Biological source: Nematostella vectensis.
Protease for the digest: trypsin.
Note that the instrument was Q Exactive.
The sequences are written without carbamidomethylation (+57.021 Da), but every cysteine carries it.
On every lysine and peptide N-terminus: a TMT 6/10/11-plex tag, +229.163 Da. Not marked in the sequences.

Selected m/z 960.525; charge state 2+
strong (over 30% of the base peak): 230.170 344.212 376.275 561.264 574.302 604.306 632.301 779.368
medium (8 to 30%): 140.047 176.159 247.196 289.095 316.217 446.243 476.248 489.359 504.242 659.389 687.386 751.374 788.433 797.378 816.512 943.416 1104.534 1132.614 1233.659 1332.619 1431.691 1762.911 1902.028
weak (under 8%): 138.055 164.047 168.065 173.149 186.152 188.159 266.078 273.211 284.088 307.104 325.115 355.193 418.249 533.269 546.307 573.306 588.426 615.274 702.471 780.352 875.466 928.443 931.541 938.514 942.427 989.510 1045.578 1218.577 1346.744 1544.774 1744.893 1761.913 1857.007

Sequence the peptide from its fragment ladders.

For precursor m/z 960.525 and charge 2+: neutral mass 1919.035 Da.

y-ion series, C-terminus onward, starting at 19.018 (water plus a proton):
y1 376.275: +357.257 = K(+229.16)
y2 489.359: +113.084 = L/I
y3 588.426: +99.067 = V
y4 702.471: +114.045 = N
y5 816.512: +114.041 = N
y6 931.541: +115.029 = D
y7 1045.578: +114.037 = N
y8 1132.614: +87.036 = S
y9 1233.659: +101.045 = T
y10 1346.744: +113.085 = L/I
Delta (MH+ - last y): 573.30 = residues not identified by this step

Series: b; read from: N-terminus; start: a proton (1.007):
b2 446.243: +445.236 = a gap that may be D + T, or E + S, after taking off the terminal +229.16 (this step gives no order)
b3 574.302: +128.059 = Q
b4 687.386: +113.084 = L/I
b5 788.433: +101.047 = T
b6 875.466: +87.033 = S
b7 989.510: +114.044 = N
b8 1104.534: +115.024 = D
b9 1218.577: +114.043 = N
b10 1332.619: +114.042 = N
b11 1431.691: +99.072 = V
b12 1544.774: +113.083 = L/I
Whole peptide (MH+, less water) minus the last b ion: 357.26 = K(+229.16)

Partial sequence: <gap 445.236>QLTSNDNNVLK. Leu and Ile weigh the same, so both are written L.

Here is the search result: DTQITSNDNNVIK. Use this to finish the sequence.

(+229.16)-DT weighs 445.238, for the gap of 445.236.
Total: 1919.037 Da calculated, 1919.035 Da from the precursor.

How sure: 99%
Fragment matches: whole tag (230.170) | y1 (376.275) | a2 (418.249) | b2 (446.243) | y2 (489.359) | a3 (546.307) | b3 (574.302) | y3 (588.426) | a4 (659.389) | b4 (687.386) | y4 (702.471) | b5 (788.433) | y5 (816.512) | b6 (875.466) | y6 (931.541) | b7 (989.510) | y7 (1045.578) | b8 (1104.534) | y8 (1132.614) | b9 (1218.577) | y9 (1233.659) | b10 (1332.619) | y10 (1346.744) | b11 (1431.691) | b12 (1544.774)